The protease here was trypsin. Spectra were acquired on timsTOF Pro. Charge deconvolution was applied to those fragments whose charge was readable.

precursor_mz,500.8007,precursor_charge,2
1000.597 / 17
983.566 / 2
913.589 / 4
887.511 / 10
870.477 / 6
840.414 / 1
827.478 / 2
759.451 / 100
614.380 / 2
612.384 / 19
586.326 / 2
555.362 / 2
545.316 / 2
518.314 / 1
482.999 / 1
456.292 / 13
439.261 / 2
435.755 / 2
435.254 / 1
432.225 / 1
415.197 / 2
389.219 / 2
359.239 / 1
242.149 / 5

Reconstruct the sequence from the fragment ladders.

At charge 2+, a precursor m/z of 500.8007 gives a neutral mass of 999.587 Da.

In the y series, reading runs from the C-terminus and begins at water plus a proton (19.018):
y(n) 359.239: +340.221 = a stretch of undetermined residues
y(n) 456.292: +97.053 = P
y(n) 555.362: +99.070 = V
y(n) 612.384: +57.022 = G
y(n) 759.451: +147.067 = F
y(n) 887.511: +128.060 = Q
Taking the last y ion from MH+ leaves 113.08 = L/I

From the N-terminus, the b series, with one proton (1.007) as its origin:
b2 242.149: +241.142 = a gap (could be L/I + Q, in either order)
b3 389.219: +147.070 = F
b(n) 545.316: +156.097 = a gap (could be R, or G + V, in either order)

From these steps alone: LQFGVP[gap 340.221]. L is written for L/I.

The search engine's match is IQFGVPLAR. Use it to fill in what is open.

340.221 = LAR (calculated 340.222)
Its calculated mass is 999.587 Da, and the precursor gives 999.587.

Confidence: secure
Identified fragments:
- y3, 359.24
- y4, 456.29
- y5, 555.36
- y6, 612.38
- y7, 759.45
- y8, 887.51
- b2, 242.15
- b3, 389.22
- b5, 545.32
- y4-NH3, 439.26
- y8-NH3, 870.48
- precursor, 1000.60
- QFGV internal, 432.23